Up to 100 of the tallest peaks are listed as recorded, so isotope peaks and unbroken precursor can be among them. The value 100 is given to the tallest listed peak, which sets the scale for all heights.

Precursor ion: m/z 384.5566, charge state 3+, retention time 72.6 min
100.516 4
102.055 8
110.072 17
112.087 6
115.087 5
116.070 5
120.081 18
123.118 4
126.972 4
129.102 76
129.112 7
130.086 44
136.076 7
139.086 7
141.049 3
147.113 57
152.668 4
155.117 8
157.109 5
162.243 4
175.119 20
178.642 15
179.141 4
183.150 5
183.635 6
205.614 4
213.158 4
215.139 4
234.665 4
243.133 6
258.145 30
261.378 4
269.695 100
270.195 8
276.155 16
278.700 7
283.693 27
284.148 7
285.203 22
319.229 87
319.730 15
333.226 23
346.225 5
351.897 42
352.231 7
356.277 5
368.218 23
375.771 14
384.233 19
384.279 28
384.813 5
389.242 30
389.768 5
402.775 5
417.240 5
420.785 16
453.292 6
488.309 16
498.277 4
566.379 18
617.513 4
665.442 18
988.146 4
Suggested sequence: RKVS[+79.9663]LVLEK [near certain]
Modifications: phosphorylation on S4 | Elemental formula: C48H91N14O16P | Calculated mass: 1150.6475 Da | Cleavages seen: 6 of 8 | Protein: Cingulin (CGN, Q9P2M7) | Position in protein: 335-343 | Organism: Homo sapiens
Assignments:
imm. E: 102.055
imm. R-NH3: 112.087
y1-H2O: 129.102
a1: 129.112
y1-NH3: 130.086
y1: 147.113
b3-H2O^2: 183.635
int LV: 213.158
int LE-CO: 215.139
int LE: 243.133
y2-H2O: 258.145
y2: 276.155
b5-H3PO4^2: 283.693
b2: 285.203
b6-H3PO4^2: 333.226
precursor-H3PO4^3: 351.897
precursor-H3PO4^3 isotope: 352.231
a3: 356.277
y3: 389.242
b7-H3PO4^2: 389.768
b4-H3PO4: 453.292
y4: 488.309
y8^2: 498.277
b5-H3PO4: 566.379
b6-H3PO4: 665.442

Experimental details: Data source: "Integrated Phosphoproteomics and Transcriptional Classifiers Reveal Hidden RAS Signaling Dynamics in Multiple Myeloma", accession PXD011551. This one is from Homo sapiens. The sample: health: multiple myeloma; strain: MM.1S; extract: phosphopeptide enrichment (Fe3+-IMAC). Digested with trypsin. Setup: Q Exactive Plus, HCD.